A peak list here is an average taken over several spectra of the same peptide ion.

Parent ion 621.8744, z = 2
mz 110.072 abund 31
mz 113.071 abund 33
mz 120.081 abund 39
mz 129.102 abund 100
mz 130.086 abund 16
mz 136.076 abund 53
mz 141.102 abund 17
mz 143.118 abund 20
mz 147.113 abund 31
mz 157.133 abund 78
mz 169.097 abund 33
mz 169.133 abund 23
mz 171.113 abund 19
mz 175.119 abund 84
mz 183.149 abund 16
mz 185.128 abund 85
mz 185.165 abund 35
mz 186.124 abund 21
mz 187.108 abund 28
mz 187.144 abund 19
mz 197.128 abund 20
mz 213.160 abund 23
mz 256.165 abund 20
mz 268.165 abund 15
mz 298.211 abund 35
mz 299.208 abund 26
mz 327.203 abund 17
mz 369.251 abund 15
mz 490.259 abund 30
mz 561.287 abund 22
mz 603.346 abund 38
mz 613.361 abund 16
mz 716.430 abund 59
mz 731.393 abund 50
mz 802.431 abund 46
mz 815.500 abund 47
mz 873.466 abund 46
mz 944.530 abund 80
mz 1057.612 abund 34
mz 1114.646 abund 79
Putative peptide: KGIEVLLLSDR
Conf.: very high
Theoretical neutral mass: 1241.7343 Da | Intensity explained: 29% | Cleavages seen: 8 of 10 | Residues whose order the peaks leave open: L8-D10
Explained peaks:
m/z 175.119: y1
m/z 490.259: y4
m/z 603.346: y5
m/z 716.430: y6
m/z 815.500: y7
m/z 1114.646: y10
m/z 186.124: b2
m/z 299.208: b3
m/z 169.097: b2-NH3
m/z 613.361: precursor-NH3++

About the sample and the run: Sample: Escherichia coli. Spectra were acquired by HCD fragmentation.